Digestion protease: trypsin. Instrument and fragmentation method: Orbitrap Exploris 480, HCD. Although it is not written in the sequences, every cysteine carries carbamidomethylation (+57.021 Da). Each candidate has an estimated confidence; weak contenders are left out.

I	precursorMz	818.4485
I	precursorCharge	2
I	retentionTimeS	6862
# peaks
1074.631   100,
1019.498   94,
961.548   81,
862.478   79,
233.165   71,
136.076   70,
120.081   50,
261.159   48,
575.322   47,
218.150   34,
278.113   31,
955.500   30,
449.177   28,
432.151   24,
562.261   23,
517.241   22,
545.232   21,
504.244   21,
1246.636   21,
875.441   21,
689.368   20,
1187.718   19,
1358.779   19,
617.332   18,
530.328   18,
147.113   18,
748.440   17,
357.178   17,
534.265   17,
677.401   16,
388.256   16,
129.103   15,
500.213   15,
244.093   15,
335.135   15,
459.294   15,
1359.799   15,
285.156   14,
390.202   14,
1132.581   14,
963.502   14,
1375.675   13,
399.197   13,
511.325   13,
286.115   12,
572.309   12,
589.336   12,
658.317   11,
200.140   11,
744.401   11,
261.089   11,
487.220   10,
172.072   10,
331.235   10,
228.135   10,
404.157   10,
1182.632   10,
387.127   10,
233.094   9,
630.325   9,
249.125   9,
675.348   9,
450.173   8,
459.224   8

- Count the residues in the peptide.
  16 residues.

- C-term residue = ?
  That is lysine (K).

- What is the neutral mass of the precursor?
  1634.882 Da, where the mass equals 2 times (m/z − 1.00728).

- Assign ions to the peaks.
  147.113 is y_1 +K; 218.150 is y_2 +A; 331.235 is y_3 +I; 388.256 is y_4 +G; 459.294 is y_5 +A; 530.328 is y_6 +A; 677.401 is y_7 +F; 748.440 is y_8 +A; 862.478 is y_9 +N; 961.548 is y_10 +V; 1074.631 is y_11 +L; 1187.718 is y_12 +I; 1358.779 is y_14 +GN; 278.113 is b_2 +YN; 335.135 is b_3 +G; 449.177 is b_4 +N; 562.261 is b_5 +I; 675.348 is b_6 +L; 129.103 is y_1-18; 200.140 is y_2-18; 261.089 is b_2-17; 432.151 is b_4-17; 545.232 is b_5-17; 658.317 is b_6-17; 534.265 is a_5; 172.072 is internal NG; 228.135 is internal NI; 285.156 is internal GNI; 286.115 is internal NGN; 399.197 is internal NGNI; 120.081 is imm F; 136.076 is imm Y

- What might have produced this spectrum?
  1. YNGNILVNAFAAGIAK (99%)
Another precursor seems to contribute: FLENLGSWNPM[+15.9949]LAK, 2+, precursor 818.41. Ions: 261.159 is b_2; 390.202 is b_3; 504.244 is b_4; 575.322 is y_5; 617.332 is b_5; 689.368 is y_6; 875.441 is y_7; 1019.498 is y_9; 1132.581 is y_10; 1375.675 is y_12